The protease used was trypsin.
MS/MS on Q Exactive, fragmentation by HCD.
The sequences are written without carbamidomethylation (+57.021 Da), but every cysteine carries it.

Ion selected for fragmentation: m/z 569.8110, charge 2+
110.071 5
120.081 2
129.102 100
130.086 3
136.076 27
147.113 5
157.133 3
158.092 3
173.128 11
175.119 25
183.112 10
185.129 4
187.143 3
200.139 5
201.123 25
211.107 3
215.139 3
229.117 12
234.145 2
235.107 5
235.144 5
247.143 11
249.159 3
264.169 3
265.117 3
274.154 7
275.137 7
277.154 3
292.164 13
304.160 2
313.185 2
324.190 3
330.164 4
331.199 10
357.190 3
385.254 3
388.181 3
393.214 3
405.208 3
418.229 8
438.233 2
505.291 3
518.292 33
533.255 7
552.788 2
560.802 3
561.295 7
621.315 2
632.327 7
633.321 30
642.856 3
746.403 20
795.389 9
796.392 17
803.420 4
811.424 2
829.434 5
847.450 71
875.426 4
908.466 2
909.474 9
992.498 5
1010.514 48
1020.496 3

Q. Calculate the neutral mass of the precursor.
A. 1137.607 Da, calculated as (m/z − 1.00728) × 2.

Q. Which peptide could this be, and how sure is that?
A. {"KYTIDLTER": "almost certain"}

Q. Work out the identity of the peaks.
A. imm(Y) 136.08; y1-NH3 158.09; y1 175.12; internal-TI-CO 187.14; internal-ID-CO 201.12; internal-TI 215.14; internal-ID 229.12; a2 264.17; internal-YT 265.12; b2-H2O 274.15; b2-NH3 275.14; b2 292.16; y2 304.16; internal-TID 330.16; y3-NH3 388.18; b3 393.21; y3 405.21; b7++ 418.23; y4 518.29; precursor-H2O++ 560.80; precursor-NH3++ 561.30; y5 633.32; y6 746.40; y7-H2O 829.43; y7 847.45; y8-H2O 992.50; y8 1010.51

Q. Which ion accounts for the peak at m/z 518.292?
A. The ion observed at m/z 518.292 is y4. It represents the last 4 residues (LTER), charge 1+.

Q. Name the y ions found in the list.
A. y1, y2, y3, y4, y5, y6, y7 and y8.

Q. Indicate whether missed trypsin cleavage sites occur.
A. 1: after K1.